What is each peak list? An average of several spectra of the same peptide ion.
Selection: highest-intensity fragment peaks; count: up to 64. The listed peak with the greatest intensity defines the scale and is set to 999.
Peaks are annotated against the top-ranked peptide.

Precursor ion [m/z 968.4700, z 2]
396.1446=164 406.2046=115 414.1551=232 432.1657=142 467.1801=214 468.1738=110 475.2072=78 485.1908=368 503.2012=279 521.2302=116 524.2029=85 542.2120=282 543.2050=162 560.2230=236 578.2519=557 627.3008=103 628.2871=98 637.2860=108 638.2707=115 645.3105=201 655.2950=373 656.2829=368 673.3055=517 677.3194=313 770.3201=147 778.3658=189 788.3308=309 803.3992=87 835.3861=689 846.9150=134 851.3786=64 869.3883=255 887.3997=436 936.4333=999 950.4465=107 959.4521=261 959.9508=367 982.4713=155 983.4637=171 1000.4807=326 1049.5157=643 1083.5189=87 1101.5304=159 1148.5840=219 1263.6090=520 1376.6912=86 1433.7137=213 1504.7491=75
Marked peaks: 406.2046: y3, 414.1551: b4-H2O, 432.1657: b4, 475.2072: a5, 485.1908: b5-H2O, 503.2012: b5, 521.2302: y4, 542.2120: b6-H2O, 560.2230: b6, 578.2519: y5, 645.3105: a7, 655.2950: b7-H2O, 656.2829: b7-NH3, 673.3055: b7, 677.3194: y6, 770.3201: b8-H2O, 778.3658: y7, 788.3308: b8, 803.3992: y16^2, 835.3861: y8, 846.9150: y17^2, 869.3883: b9-H2O, 887.3997: b9, 936.4333: y9, 959.4521: prec-H2O^2, 959.9508: prec-NH3^2, 982.4713: b10-H2O, 983.4637: b10-NH3, 1000.4807: b10, 1049.5157: y10, 1083.5189: b11-H2O, 1101.5304: b11, 1148.5840: y11, 1263.6090: y12, 1376.6912: y13, 1433.7137: y14, 1504.7491: y15
Rank 1: ENSTAGIDVITGTVGDMQK, almost certain, 99%
Molecular formula: C79H134N22O32S
Calculated mass: 1934.9255 Da
Share of listed intensity explained: 89%
Bond coverage: 15 of 18
Residues whose order the peaks leave open: E1-N2, M17-K19

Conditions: Sample: Zea mays. Spectra were acquired by CID fragmentation.